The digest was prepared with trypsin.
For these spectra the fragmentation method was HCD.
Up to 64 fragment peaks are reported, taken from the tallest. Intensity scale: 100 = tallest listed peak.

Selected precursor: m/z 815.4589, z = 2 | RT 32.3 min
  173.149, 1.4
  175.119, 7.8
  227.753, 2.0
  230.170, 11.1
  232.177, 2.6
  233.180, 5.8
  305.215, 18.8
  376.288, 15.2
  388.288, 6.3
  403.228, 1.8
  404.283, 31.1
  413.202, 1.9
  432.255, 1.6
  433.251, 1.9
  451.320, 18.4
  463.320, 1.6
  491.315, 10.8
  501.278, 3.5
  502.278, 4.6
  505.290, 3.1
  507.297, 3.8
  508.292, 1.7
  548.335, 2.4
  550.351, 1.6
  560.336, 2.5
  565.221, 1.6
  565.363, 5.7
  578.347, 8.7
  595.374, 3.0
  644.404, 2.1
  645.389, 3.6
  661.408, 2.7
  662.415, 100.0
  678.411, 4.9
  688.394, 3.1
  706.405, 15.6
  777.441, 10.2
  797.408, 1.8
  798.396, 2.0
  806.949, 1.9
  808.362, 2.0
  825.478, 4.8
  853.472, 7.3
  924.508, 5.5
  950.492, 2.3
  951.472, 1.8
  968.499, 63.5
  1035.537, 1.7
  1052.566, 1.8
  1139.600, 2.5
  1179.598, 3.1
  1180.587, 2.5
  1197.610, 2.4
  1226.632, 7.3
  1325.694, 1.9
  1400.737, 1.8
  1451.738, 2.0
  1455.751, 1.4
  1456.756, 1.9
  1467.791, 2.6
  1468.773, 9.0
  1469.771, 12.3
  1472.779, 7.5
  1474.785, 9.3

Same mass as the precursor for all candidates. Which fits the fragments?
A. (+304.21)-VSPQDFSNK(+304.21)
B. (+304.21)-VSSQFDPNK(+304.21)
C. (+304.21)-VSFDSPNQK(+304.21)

Choose B, (+304.21)-VSSQFDPNK(+304.21).

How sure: 99%
Labelled peaks: 305.215 (cleaved tag), 376.288 (a1), 404.283 (b1), 451.320 (y1), 463.320 (a2), 491.315 (b2), 548.335 (y2-NH3), 550.351 (a3), 560.336 (b3-H2O), 565.363 (y2), 578.347 (b3), 644.404 (y3-H2O), 645.389 (y3-NH3), 662.415 (y3), 678.411 (a4), 688.394 (b4-H2O), 706.405 (b4), 777.441 (y4), 806.949 (precursor-NH3^2), 825.478 (a5), 853.472 (b5), 924.508 (y5), 950.492 (b6-H2O), 951.472 (b6-NH3), 968.499 (b6), 1035.537 (y6-NH3), 1052.566 (y6), 1139.600 (y7), 1179.598 (b8), 1226.632 (y8)